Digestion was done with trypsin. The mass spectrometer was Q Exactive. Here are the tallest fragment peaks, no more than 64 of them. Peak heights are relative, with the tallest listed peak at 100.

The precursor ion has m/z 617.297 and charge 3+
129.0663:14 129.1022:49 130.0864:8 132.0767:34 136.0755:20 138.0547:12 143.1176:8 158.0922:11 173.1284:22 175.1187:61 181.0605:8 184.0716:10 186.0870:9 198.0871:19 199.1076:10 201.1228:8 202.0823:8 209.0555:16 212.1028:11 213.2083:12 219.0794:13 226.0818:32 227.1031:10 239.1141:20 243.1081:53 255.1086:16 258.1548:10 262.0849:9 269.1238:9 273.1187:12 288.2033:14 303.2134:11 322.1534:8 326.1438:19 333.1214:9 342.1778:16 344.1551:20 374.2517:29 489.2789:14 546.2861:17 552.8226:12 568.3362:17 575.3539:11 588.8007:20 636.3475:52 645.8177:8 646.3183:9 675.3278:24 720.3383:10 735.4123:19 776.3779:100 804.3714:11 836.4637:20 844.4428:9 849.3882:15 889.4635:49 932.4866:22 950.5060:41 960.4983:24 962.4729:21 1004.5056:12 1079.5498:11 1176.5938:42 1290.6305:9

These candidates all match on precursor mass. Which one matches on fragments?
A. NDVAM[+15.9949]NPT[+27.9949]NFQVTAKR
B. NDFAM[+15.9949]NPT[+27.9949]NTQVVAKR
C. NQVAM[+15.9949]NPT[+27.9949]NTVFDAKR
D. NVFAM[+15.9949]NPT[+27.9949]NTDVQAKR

C, which is NQVAM[+15.9949]NPT[+27.9949]NTVFDAKR. How many b and y ions match? 3 for A, 3 for B, 15 for C and 3 for D.

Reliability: 0.90
Fragment assignments: 175.1187 = y1, 303.2134 = y2, 374.2517 = y3, 489.2789 = y4, 636.3475 = y5, 735.4123 = y6, 836.4637 = y7, 950.5060 = y8, 1079.5498 = y9, 1176.5938 = y10, 588.8007 = y10++, 1290.6305 = y11, 645.8177 = y11++, 243.1081 = b2, 342.1778 = b3, 158.0922 = y1-NH3, 932.4866 = y8-H2O, 226.0818 = b2-NH3, 333.1214 = int AM[+15.9949]N, 646.3183 = y11++ isotope